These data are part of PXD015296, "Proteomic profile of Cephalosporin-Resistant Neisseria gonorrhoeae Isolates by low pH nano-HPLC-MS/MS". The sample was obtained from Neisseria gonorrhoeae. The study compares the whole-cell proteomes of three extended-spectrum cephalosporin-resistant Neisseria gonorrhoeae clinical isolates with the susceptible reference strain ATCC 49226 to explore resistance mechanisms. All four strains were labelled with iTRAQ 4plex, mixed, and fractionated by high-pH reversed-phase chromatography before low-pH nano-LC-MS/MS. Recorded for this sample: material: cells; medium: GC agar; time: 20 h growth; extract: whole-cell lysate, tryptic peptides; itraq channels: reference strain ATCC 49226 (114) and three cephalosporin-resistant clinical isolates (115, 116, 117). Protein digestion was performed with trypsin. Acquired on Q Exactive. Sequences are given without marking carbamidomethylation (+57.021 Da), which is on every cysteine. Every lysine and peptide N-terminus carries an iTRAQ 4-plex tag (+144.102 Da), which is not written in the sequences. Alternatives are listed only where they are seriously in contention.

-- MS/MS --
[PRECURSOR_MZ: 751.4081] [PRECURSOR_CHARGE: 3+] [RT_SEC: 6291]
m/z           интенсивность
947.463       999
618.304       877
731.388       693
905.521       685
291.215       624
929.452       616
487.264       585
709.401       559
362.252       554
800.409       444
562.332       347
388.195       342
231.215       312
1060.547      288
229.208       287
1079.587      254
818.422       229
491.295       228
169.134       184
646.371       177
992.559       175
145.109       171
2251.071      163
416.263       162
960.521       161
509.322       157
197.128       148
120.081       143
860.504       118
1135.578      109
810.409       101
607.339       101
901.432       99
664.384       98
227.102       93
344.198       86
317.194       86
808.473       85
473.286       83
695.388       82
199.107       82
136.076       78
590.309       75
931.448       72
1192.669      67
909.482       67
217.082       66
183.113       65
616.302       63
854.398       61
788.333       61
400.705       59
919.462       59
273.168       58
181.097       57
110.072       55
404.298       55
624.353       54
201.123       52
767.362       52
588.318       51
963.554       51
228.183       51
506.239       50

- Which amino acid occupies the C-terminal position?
  Lysine, symbol K.

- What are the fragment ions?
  {"291.215": "y1 +K", "362.252": "y2 +A", "491.295": "y3 +E", "562.332": "y4 +A", "709.401": "y5 +F", "808.473": "y6 +V", "905.521": "y7 +P", "992.559": "y8 +S", "1079.587": "y9 +S", "1192.669": "y10 +L", "273.168": "b1 +Q", "388.195": "b2 +D", "487.264": "b3 +V", "618.304": "b4 +M", "731.388": "b5 +L", "818.422": "b6 +S", "947.463": "b7 +E", "1060.547": "b8 +I", "473.286": "y3-18", "800.409": "b6-18", "929.452": "b7-18", "590.309": "a4", "919.462": "a7", "169.134": "internal-PV-28", "183.113": "internal-LS-18", "197.128": "internal-PV", "201.123": "internal-LS", "217.082": "internal-SE", "344.198": "internal-VML", "120.081": "immonium F", "145.109": "tag ion"}

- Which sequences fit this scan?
  QDVMLSEILSSPVFAEAK
ID confidence: firm